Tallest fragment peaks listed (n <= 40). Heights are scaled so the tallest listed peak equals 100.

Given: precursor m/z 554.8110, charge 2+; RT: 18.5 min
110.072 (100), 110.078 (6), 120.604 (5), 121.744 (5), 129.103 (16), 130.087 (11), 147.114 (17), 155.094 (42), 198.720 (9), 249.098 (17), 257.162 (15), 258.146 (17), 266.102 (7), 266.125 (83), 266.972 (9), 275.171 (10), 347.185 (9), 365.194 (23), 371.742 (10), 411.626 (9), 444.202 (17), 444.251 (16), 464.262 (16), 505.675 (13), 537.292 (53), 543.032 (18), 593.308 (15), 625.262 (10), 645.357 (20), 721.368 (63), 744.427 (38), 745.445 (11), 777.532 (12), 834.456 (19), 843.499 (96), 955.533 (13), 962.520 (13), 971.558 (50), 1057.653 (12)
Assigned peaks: {"y1 +K": 147.114, "y2 +Q": 275.171, "y5 +EQL": 645.357, "y6 +V": 744.427, "y7 +V": 843.499, "y8 +Q": 971.558, "b2 +HQ": 266.125, "b3 +V": 365.194, "b4 +V": 464.262, "b5 +E": 593.308, "b6 +Q": 721.368, "b7 +L": 834.456, "b8 +Q": 962.520, "y1-H2O": 129.103, "y1-NH3": 130.087, "y2-H2O": 257.162, "y2-NH3": 258.146, "b2-NH3": 249.098, "b3-H2O": 347.185, "immonium H": 110.072}
Sequence: HQVVEQLQK
Confidence in the match: very high
Mods: none
Molecular formula: C48H81N15O15
Calculated monoisotopic mass: 1107.6037 Da
Cleavages seen: 8 of 8
Protein's organism: Homo sapiens

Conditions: This sample is of Homo sapiens origin. The data were collected using HCD fragmentation.